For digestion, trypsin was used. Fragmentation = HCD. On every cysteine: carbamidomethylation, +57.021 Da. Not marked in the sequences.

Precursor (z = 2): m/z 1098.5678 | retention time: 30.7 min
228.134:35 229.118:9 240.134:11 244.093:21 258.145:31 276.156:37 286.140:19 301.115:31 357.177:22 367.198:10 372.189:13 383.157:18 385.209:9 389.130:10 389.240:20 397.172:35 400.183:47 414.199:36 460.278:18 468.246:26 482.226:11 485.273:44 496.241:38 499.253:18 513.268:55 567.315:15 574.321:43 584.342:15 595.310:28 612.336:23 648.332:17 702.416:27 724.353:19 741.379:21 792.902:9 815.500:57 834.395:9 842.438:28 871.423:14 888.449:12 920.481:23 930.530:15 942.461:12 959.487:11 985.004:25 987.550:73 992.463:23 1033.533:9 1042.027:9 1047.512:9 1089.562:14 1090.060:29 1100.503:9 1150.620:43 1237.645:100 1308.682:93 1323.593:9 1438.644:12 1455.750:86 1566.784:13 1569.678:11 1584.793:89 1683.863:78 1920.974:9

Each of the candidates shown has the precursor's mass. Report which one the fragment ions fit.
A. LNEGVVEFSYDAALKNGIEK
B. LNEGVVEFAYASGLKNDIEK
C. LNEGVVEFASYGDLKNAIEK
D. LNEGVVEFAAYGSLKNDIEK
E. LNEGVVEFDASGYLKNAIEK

C = LNEGVVEFASYGDLKNAIEK. Compare the matched b and y ions: 19 for A, 21 for B, 28 for C, 21 for D and 23 for E.

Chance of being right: 0.99
Fragment matches:
mz,ion
276.156,y2+
389.240,y3+
460.278,y4+
574.321,y5+
702.416,y6+
815.500,y7+
930.530,y8+
987.550,y9+
1150.620,y10+
1237.645,y11+
1308.682,y12+
1455.750,y13+
1584.793,y14+
792.902,y14++
1683.863,y15+
842.438,y15++
920.481,y17++
985.004,y18++
1042.027,y19++
228.134,b2+
357.177,b3+
414.199,b4+
513.268,b5+
612.336,b6+
741.379,b7+
888.449,b8+
959.487,b9+
1920.974,b18+
258.145,y2-H2O+
1566.784,y14-H2O+
397.172,b4-NH3+
496.241,b5-NH3+
595.310,b6-NH3+
724.353,b7-NH3+
871.423,b8-NH3+
942.461,b9-NH3+
485.273,a5+
584.342,a6+
1089.562,precursor-H2O++
1090.060,precursor-NH3++
229.118,internal-VE
244.093,internal-NE
286.140,internal-EGV
301.115,internal-NEG
385.209,internal-EGVV
400.183,internal-NEGV